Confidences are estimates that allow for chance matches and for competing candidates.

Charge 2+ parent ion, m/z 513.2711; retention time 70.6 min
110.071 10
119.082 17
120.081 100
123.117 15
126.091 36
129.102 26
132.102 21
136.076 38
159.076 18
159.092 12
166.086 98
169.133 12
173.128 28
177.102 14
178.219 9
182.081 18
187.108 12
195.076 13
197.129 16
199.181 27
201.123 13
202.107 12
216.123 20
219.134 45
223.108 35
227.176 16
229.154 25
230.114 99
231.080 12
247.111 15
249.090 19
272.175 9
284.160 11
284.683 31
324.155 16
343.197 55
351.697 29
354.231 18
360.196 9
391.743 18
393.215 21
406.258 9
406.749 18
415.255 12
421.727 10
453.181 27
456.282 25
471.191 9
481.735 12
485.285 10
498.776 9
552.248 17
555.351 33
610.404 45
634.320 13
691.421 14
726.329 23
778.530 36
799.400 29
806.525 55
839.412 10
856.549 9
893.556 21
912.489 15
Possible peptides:
1) TQIIVM[Oxidation]TGF - 99%
Formula: C46H76N10O14S | Theoretical neutral mass: 1024.5263 Da | Share of listed intensity explained: 34% | Backbone bonds with an ion: 7 of 8 | Source protein: ATP-binding cassette sub-family A member 6 (ABCA6, Q8N139) | Location: 289-297 | Organism: Homo sapiens | Measured neutral mass: 1024.528 Da
Assignments:
y1 +F	166.086
y2 +G	223.108
y3 +T	324.155
y4 +M[Oxidation]	471.191
b2 +TQ	230.114
b3 +I	343.197
b4 +I	456.282
b5 +V	555.351
y4-H2O	453.181
y5-H2O	552.248
int. IVM[Oxidation]	360.196
immonium F	120.081

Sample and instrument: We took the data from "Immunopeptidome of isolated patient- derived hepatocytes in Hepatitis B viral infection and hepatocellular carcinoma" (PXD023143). Derived from Homo sapiens. Sample conditions: extract: HLA-I bound peptides (immunoprecipitation). Protease digestion: not performed. The spectra come from Orbitrap Fusion Lumos, and fragmentation was by HCD.